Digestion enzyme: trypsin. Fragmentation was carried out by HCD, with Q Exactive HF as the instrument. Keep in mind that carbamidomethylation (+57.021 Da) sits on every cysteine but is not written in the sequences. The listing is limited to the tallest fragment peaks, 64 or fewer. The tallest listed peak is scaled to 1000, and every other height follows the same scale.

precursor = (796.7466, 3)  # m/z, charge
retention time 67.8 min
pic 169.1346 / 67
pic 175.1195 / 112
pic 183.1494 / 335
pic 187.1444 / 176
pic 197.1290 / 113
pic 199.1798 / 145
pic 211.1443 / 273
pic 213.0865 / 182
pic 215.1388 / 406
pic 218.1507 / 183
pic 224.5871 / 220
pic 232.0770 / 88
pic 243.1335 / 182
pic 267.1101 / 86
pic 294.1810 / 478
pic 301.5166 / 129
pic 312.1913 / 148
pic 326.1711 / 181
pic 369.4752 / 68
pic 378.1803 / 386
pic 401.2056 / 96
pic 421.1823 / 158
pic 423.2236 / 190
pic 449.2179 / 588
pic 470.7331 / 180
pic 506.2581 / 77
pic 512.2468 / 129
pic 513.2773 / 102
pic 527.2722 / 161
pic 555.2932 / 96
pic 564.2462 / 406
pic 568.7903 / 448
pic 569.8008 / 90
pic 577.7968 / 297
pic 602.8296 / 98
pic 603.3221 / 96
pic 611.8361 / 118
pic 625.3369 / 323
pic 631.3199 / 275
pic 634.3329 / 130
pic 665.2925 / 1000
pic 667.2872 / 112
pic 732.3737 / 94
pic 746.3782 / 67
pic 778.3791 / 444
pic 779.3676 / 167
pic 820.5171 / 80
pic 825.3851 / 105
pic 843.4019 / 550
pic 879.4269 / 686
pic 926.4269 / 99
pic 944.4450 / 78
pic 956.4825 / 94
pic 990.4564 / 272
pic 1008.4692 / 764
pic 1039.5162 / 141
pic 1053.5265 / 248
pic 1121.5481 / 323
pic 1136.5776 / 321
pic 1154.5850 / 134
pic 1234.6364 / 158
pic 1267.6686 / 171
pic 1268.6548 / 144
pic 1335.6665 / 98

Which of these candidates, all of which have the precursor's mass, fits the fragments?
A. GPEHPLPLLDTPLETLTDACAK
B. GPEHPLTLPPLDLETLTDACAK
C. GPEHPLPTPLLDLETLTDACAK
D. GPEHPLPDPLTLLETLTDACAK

Selected: D, GPEHPLPDPLTLLETLTDACAK. Number of matched b and y ions: 13 for A, 15 for B, 13 for C and 21 for D.

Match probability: 0.99
Ion assignments: {"183.1494": "internal PL-CO", "187.1444": "internal LT-CO", "197.1290": "internal LT-H2O", "211.1443": "internal PL", "213.0865": "internal PD", "215.1388": "internal LT", "218.1507": "y2", "232.0770": "internal AC", "243.1335": "internal LE", "267.1101": "internal EH", "294.1810": "internal PLT-H2O", "312.1913": "internal PLT", "326.1711": "internal LPD", "378.1803": "y3", "401.2056": "internal LTDA", "421.1823": "b4", "423.2236": "internal PLPD", "449.2179": "y4", "470.7331": "b9++", "527.2722": "b10++", "564.2462": "y5", "568.7903": "b11-H2O++", "577.7968": "b11++", "603.3221": "a6", "625.3369": "b12-H2O++", "631.3199": "b6", "634.3329": "b12++", "665.2925": "y6", "778.3791": "y7", "825.3851": "b8-H2O", "843.4019": "b8", "879.4269": "y8", "990.4564": "y9-H2O", "1008.4692": "y9", "1053.5265": "b10", "1121.5481": "y10", "1136.5776": "b11-H2O", "1154.5850": "b11", "1234.6364": "y11", "1267.6686": "b12", "1335.6665": "y12"}